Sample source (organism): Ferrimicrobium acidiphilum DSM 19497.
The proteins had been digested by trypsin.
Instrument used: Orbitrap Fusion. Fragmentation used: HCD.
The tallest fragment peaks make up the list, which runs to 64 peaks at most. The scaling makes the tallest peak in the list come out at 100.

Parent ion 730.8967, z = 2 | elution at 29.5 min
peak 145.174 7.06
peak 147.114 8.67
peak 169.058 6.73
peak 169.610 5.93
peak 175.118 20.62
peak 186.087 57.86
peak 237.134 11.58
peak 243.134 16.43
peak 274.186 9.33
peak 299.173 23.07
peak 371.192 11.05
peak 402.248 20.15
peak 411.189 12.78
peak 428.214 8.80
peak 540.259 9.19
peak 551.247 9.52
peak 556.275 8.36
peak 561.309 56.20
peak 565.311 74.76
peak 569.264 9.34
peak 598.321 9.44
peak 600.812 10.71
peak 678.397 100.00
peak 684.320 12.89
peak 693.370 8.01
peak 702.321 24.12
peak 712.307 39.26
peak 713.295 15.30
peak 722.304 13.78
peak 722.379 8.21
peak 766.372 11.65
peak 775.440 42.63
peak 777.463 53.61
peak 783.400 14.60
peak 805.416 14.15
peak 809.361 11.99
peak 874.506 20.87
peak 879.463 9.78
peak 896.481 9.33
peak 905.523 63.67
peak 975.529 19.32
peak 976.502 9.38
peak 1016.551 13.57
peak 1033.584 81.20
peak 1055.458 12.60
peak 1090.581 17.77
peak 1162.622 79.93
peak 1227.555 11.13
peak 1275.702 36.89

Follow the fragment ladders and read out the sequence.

The 2+ precursor at m/z 730.8967 corresponds to a neutral mass of 1459.779 Da.

Reading from the C-terminal end, the y series starts at water plus a proton (19.018):
y1 175.118: +156.100 = R
y2 274.186: +99.068 = V
y3 402.248: +128.062 = Q
y4 565.311: +163.063 = Y
y5 678.397: +113.086 = L/I
y6 777.463: +99.066 = V
y7 905.523: +128.060 = Q
y8 1033.584: +128.061 = Q
y9 1162.622: +129.038 = E
y10 1275.702: +113.080 = L/I
From the last y ion to the intact peptide (MH+): 185.08 = a gap, perhaps A + N, or G + Q

The b ions, taken from the N-terminus, build up from a proton (1.007):
b2 186.087: +185.080 = a gap, perhaps A + N, or G + Q
b3 299.173: +113.086 = L/I
b4 428.214: +129.041 = E
b5 556.275: +128.061 = Q
b6 684.320: +128.045 = Q
b7 783.400: +99.080 = V
b8 896.481: +113.081 = L/I

These steps get as far as [gap 185.080]LEQQVLYQVR, leaving the gaps open. Mass does not tell L from I, so L stands for either.

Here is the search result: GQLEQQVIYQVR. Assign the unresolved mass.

GQ weighs 185.080, for the gap of 185.080.
The whole peptide comes to 1459.778 Da, against 1459.779 measured.

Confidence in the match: 99%
Peaks accounted for: 169.058 (b2-NH3) | 175.118 (y1) | 186.087 (b2) | 274.186 (y2) | 299.173 (b3) | 402.248 (y3) | 411.189 (b4-NH3) | 428.214 (b4) | 556.275 (b5) | 565.311 (y4) | 678.397 (y5) | 684.320 (b6) | 693.370 (y11-H2O++) | 722.379 (parent-NH3++) | 766.372 (b7-NH3) | 777.463 (y6) | 783.400 (b7) | 879.463 (b8-NH3) | 896.481 (b8) | 905.523 (y7) | 1016.551 (y8-NH3) | 1033.584 (y8) | 1162.622 (y9) | 1275.702 (y10)
Likely co-fragmented peptide: EIQDTVTIPVM[Oxidation]AK, 2+, precursor 730.89. Ions: 147.114 (y1) | 243.134 (b2) | 371.192 (b3) | 561.309 (y5) | 775.440 (y7) | 874.506 (y8) | 1090.581 (y10)